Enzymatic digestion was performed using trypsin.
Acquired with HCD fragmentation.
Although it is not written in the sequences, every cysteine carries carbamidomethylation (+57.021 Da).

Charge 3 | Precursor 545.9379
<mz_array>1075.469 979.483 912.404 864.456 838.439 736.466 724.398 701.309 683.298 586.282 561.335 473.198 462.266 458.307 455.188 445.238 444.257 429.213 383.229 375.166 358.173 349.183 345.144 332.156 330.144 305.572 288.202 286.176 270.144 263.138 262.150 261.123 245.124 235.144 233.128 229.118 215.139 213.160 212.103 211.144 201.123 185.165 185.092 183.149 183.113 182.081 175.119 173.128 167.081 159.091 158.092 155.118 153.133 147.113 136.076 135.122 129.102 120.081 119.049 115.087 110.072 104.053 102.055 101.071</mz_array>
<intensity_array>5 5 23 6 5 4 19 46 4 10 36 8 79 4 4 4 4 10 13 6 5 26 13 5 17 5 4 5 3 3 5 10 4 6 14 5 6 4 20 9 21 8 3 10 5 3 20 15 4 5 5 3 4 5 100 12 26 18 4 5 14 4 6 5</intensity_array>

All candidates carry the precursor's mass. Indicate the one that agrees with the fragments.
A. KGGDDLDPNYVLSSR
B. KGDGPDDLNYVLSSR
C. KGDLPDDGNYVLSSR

Result: A, KGGDDLDPNYVLSSR.

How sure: 99%
Matched peaks: 136.076 = imm(Y), 158.092 = y1-NH3, 173.128 = internal-LS-CO, 175.119 = y1, 183.113 = internal-LS-H2O, 185.165 = internal-VL-CO, 201.123 = internal-LS, 212.103 = internal-PN, 213.160 = internal-VL, 229.118 = internal-DL, 235.144 = internal-YV-CO, 245.124 = y2-NH3, 262.150 = y2, 263.138 = internal-YV, 332.156 = y3-NH3, 349.183 = y3, 358.173 = b4, 375.166 = internal-PNY, 444.257 = y4-H2O, 445.238 = y4-NH3, 455.188 = b5-H2O, 462.266 = y4, 473.198 = b5, 561.335 = y5, 586.282 = b6, 683.298 = b7-H2O, 701.309 = b7, 724.398 = y6, 838.439 = y7, 912.404 = b9, 1075.469 = b10